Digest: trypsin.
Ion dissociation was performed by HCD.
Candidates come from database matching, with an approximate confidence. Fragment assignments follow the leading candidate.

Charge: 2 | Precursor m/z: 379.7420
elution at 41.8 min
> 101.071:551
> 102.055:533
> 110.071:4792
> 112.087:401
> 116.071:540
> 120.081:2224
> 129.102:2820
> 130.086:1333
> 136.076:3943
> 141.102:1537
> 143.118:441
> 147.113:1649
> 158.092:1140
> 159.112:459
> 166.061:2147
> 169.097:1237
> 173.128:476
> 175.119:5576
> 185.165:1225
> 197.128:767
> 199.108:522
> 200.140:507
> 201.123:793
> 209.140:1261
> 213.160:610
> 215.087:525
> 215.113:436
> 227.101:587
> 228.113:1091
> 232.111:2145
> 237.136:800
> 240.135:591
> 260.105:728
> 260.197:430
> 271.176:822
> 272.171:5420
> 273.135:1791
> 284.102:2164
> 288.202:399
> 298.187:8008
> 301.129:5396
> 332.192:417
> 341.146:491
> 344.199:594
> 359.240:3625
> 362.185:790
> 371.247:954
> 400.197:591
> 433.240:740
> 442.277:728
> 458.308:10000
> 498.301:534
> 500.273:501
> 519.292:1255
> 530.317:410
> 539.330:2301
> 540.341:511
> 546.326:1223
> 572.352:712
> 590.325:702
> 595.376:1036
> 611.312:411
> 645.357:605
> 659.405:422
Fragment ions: y1-H2O 129.10 | y1 147.11 | y1-NH3 130.09 | a2 185.17 | y6 546.33 | y5 433.24 | b2 213.16 | y7 659.41 | y4 332.19
Candidate: VLITGAGK (90%)
PTMs: none
Chemical formula: C34H63N9O10
Monoisotopic mass: 757.4698 Da
Precursor mass error: -0.5 ppm
Share of listed intensity explained: 11%
Cleavages seen: 5 of 7
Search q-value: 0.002
Observed mass: 757.469 Da
Peptide ends: one end was not made by the enzyme
Order not shown by the fragments: G5-G7